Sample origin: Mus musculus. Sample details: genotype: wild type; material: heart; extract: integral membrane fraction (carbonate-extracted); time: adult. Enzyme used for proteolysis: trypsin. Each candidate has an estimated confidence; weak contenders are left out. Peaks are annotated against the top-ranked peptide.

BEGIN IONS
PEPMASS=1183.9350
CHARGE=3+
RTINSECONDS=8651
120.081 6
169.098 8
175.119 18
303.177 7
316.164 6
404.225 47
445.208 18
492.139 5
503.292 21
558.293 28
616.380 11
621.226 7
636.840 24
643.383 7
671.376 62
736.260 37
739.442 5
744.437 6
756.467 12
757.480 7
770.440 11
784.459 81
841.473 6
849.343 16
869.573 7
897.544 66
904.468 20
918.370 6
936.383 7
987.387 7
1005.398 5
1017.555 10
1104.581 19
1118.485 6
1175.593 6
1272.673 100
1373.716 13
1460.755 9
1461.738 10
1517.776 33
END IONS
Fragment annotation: 175.119 = y1 | 303.177 = y2 | 404.225 = y3 | 503.292 = y4 | 616.380 = y5 | 744.437 = y6 | 904.468 = y7 | 1017.555 = y8 | 1104.581 = y9 | 1272.673 = y11 | 636.840 = y11++ | 1373.716 = y12 | 1460.755 = y13 | 558.293 = b5 | 671.376 = b6 | 784.459 = b7 | 897.544 = b8 | 1517.776 = b13 | 643.383 = a6 | 756.467 = a7 | 169.098 = internal-PA | 316.164 = internal-PAF | 445.208 = internal-PAFE | 492.139 = internal-SC(cam)ED | 736.260 = internal-PFSC(cam)ED | 120.081 = imm. F
Best hit: LPAFELLIPFSC(cam)EDLSSLGSTPASLC(cam)QLVTQR
Confidence in the match: very high, 99%
Elemental formula: C157H253N39O50S2; Monoisotopic mass: 3548.7895 Da; Precursor error: -1.8 ppm; Matched intensity: 86%; Cleavages seen: 17 of 31; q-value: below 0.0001; Species: Mus musculus; Measured neutral mass: 3548.783 Da